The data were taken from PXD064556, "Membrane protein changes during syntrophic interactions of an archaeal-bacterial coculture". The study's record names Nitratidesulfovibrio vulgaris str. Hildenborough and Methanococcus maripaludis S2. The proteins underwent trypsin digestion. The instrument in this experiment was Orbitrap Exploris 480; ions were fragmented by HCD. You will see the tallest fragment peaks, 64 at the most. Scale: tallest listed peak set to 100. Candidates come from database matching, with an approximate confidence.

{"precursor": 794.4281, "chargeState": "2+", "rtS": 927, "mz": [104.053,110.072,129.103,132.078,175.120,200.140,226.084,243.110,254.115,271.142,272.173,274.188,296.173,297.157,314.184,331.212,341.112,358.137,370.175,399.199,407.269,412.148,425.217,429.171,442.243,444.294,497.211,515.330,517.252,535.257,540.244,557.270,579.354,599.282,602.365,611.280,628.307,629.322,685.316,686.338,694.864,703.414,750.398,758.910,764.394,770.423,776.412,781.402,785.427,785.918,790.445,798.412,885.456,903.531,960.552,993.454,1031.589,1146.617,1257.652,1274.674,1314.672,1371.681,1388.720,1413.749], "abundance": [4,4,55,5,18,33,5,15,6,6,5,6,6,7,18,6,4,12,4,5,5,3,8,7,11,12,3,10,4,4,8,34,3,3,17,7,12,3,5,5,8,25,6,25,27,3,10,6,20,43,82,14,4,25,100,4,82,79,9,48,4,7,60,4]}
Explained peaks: 175.120 (y1 +R) | 274.188 (y2 +V) | 444.294 (y4 +GL) | 515.330 (y5 +A) | 602.365 (y6 +S) | 703.414 (y7 +T) | 790.445 (y8 +S) | 903.531 (y9 +L) | 960.552 (y10 +G) | 1031.589 (y11 +A) | 1146.617 (y12 +D) | 1274.674 (y13 +Q) | 1388.720 (y14 +N) | 694.864 (y14(2+)) | 758.910 (y15(2+) +K) | 200.140 (b2 +AK) | 314.184 (b3 +N) | 442.243 (b4 +Q) | 557.270 (b5 +D) | 628.307 (b6 +A) | 798.412 (b8 +GL) | 1314.672 (b14) | 1413.749 (b15 +V) | 1257.652 (y13-NH3) | 1371.681 (y14-NH3) | 750.398 (y15-NH3(2+)) | 296.173 (b3-H2O) | 297.157 (b3-NH3) | 425.217 (b4-NH3) | 540.244 (b5-NH3) | 611.280 (b6-NH3) | 770.423 (a8) | 785.427 (prec-H2O(2+)) | 785.918 (prec-NH3(2+)) | 243.110 (int. NQ) | 358.137 (int. NQD)
Best hit: AKNQDAGLSTSAGLVR
Posterior probability: 99%
Formula: C65H114N22O24; Theoretical neutral mass: 1586.8376 Da; Mass error: +2.5 ppm; Share of listed intensity explained: 81%; Protein match: Preprotein translocase subunit SecG (MMP1428, Q6LXC4); Position in protein: 2-17; Taxon: Methanococcus maripaludis; Residues whose order the peaks leave open: G13-L14